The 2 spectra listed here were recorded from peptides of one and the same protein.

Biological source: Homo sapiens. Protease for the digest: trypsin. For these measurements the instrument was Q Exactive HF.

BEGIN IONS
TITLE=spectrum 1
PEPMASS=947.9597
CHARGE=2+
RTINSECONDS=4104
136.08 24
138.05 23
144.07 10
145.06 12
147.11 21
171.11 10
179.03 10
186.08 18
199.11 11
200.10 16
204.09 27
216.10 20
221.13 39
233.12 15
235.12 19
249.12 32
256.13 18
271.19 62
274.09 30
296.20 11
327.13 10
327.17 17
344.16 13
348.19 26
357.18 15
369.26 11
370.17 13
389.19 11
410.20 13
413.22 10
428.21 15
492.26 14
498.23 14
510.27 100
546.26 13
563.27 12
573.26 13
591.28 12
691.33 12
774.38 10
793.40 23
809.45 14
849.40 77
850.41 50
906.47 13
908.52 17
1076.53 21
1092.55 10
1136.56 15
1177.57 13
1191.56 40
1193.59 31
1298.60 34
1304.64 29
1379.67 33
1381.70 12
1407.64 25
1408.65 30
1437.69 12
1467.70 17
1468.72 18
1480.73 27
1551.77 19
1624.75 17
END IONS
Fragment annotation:
m/z 147.11: y1
m/z 413.22: y3
m/z 510.27: y4
m/z 793.40: y6
m/z 906.47: y7
m/z 1092.55: y8
m/z 1193.59: y9
m/z 1379.67: y10
m/z 1480.73: y11
m/z 1551.77: y12
m/z 145.06: b2
m/z 216.10: b3
m/z 344.16: b4
m/z 492.26: y4-H2O
m/z 327.13: b4-NH3
m/z 498.23: b6-H2O
Best hit: SGAQATWTE[+57.0215]LPWPHEK, 0.90

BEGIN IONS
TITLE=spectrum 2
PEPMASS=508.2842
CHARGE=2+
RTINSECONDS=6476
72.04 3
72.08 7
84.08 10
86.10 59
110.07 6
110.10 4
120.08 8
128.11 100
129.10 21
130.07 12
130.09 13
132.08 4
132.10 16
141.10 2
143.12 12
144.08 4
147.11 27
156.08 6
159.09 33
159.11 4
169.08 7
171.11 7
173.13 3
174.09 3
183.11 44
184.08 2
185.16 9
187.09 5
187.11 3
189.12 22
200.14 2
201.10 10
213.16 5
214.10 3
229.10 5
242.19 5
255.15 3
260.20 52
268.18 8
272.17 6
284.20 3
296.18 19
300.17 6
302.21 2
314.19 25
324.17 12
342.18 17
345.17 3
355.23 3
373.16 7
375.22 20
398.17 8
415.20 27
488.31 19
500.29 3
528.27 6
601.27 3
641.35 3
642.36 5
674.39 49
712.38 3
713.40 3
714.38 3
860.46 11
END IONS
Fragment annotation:
m/z 147.11: y1
m/z 260.20: y2
m/z 375.22: y3
m/z 488.31: y4
m/z 674.39: y5
m/z 860.46: y6
m/z 342.18: b2
m/z 129.10: y1-H2O
m/z 130.09: y1-NH3
m/z 242.19: y2-H2O
m/z 324.17: b2-H2O
m/z 128.11: a1
m/z 314.19: a2
m/z 272.17: int. WL-CO
m/z 300.17: int. WL
m/z 345.17: int. WW-CO
m/z 373.16: int. WW
m/z 415.20: int. WLD
m/z 601.27: int. WWLD
m/z 84.08: Imm-K-NH3
m/z 86.10: Imm-L/I
m/z 159.09: Imm-W
Best hit: [+42.0106]-LWWLDLK, 0.85

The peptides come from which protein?
Hemopexin (HPX, P02790).

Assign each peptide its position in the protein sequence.
LWWLDLK (380-386), SGAQATWTELPWPHEK (387-402).

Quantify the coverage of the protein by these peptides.
The covered part amounts to 23 of 462 residues (5%).